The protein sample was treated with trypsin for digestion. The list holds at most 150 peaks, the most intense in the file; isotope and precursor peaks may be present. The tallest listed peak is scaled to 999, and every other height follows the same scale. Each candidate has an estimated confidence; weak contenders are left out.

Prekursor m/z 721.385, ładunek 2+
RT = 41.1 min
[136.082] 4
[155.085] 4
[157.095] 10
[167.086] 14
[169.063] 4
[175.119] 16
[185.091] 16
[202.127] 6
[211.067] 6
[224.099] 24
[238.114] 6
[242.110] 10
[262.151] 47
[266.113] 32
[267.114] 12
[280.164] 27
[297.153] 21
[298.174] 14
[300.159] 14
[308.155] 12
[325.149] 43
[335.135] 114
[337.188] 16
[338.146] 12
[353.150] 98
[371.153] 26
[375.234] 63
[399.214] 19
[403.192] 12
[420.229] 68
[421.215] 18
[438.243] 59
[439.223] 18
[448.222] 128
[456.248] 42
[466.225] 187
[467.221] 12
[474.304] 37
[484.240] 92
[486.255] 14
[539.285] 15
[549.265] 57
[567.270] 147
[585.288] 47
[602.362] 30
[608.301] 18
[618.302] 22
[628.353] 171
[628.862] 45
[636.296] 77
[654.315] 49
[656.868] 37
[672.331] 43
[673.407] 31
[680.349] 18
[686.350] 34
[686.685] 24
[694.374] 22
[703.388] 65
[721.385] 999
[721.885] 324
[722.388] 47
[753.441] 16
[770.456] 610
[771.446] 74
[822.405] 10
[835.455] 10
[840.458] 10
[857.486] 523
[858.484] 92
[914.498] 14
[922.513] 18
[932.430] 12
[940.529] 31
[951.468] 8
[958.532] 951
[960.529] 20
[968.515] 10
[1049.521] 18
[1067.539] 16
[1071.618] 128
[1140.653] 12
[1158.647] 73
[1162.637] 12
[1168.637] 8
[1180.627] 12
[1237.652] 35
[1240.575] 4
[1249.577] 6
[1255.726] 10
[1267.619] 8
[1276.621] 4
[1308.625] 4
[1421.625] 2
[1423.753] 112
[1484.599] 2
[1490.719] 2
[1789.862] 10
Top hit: EGPSLTSPAQVLSR [very high]
Molecular formula: C61H104N18O22
Monoisotopic mass: 1440.7573 Da
Intensity explained: 77%
Explained peaks:
ion	m/z
b2-H2O+	169.06
y1+	175.12
internal PS	185.09
y2+	262.15
b3-H2O+	266.11
b3-H2O+ isotope	267.11
internal PSL-H2O	280.16
internal PAQ	297.15
internal PSL	298.17
b4-H2O+	353.15
b4+	371.15
y3+	375.23
a5+	456.25
b5-H2O+	466.23
y4+	474.30
b5+	484.24
internal PSLTS	486.26
b6-H2O+	567.27
b6+	585.29
y5+	602.36
y12++	628.35
b7-H2O+	654.32
y13++	656.87
y6+	673.41
precursor++	721.39
precursor++ isotope	721.89
precursor++ 2nd isotope	722.39
y7+	770.46
b9-H2O+	822.41
y8-NH3+	840.46
y8+	857.49
y8+ isotope	858.48
y9-H2O+	940.53
y9+	958.53
b11-H2O+	1049.52
b11+	1067.54
y10+	1071.62
y11+	1158.65
b12+	1180.63